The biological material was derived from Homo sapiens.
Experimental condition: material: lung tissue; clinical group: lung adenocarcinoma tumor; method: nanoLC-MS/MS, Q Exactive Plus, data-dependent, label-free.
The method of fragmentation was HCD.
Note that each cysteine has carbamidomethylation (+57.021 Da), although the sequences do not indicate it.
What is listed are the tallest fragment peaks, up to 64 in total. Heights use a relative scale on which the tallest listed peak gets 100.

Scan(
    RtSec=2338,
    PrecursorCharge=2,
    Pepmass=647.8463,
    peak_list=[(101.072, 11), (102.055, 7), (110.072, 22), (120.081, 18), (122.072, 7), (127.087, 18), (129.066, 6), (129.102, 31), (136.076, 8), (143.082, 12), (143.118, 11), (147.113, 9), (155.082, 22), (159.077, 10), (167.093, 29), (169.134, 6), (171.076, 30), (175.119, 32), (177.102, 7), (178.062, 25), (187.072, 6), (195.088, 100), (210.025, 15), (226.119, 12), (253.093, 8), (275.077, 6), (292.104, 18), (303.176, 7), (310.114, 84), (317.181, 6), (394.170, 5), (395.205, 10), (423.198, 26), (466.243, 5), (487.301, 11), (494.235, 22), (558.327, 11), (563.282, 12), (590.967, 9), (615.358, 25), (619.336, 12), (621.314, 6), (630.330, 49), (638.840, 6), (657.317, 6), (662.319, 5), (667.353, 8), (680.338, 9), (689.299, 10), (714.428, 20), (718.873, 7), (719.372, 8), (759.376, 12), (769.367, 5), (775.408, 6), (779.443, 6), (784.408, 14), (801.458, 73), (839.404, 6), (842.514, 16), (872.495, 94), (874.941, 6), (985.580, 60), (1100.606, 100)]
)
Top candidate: GHDLASVQALQR (confident, 99%)
Chemical formula: C54H91N19O18; Calculated mass: 1293.6789 Da; Matched intensity: 63%; From protein: Spectrin alpha chain, non-erythrocytic 1 (SPTAN1, Q13813); Location: 1262-1273; Organism: Homo sapiens; Order not fixed by the main ion series: A9-L10
Interpreted peaks:
mz,ion
101.07,imm Q
110.07,imm H
159.08,internal AS
167.09,a2
175.12,y1
195.09,b2
253.09,internal HD
292.10,b3-H2O
303.18,y2
310.11,b3
395.21,a4
423.20,b4
466.24,a5
487.30,y4
494.24,b5
615.36,y5
619.34,y11++
638.84,precursor-H2O++
662.32,b7-H2O
680.34,b7
714.43,y6
801.46,y7
872.50,y8
985.58,y9
1100.61,y10